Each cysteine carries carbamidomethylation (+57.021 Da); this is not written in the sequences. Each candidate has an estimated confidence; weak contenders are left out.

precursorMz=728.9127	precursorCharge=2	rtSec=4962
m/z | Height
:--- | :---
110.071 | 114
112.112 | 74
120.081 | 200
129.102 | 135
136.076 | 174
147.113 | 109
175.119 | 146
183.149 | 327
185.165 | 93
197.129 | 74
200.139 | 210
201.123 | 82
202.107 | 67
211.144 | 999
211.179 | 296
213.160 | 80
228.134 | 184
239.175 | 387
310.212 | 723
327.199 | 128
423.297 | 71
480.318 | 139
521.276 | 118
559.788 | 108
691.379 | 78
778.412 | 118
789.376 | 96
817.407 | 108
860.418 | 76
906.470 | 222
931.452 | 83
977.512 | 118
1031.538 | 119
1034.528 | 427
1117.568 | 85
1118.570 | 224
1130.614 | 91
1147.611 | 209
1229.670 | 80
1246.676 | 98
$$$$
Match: (+26.02)-IAVIGAGASGLTCIK
Confidence in the match: 85%
Other candidates: another sequence or form (confidence 15%)
Mass error: -0.7 ppm; Bonds covered: 9 of 14; Protein: Flavin-containing monooxygenase 5 (Fmo5, P97872); Location: 6-20; Taxon: Mus musculus; Precursor neutral mass: 1455.811 Da; Order not shown by the fragments: I1-A2, G7-A8, G10-L11, T12-I14
Explained peaks:
a1: 112.112
y1-18: 129.102
y1: 147.113
a2: 183.149
int. VI-28: 185.165
b2: 211.144
int. VI: 213.160
b3: 310.212
b4: 423.297
b5: 480.318
y4: 521.276
y6: 691.379
y7: 778.412
y9: 906.470
y10: 977.512
y11: 1034.528
y12: 1147.611
y13: 1246.676

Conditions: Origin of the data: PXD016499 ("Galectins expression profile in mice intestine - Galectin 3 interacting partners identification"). Sample from Mus musculus. The study asks whether glycolipid- and galectin-driven (GL-Lect) endocytosis operates in mouse intestinal enterocytes. Galectins in jejunum enterocyte lysates were enriched with lactose beads and identified by MS. His-tagged galectin-3 bound to jejunum (versus PBS alone) was pulled down with Ni-NTA to identify its binding partners. Experimental condition: strain: C57BL/6; material: jejunum enterocytes. The proteins were cleaved with trypsin. The technique used to fragment the peptides was HCD.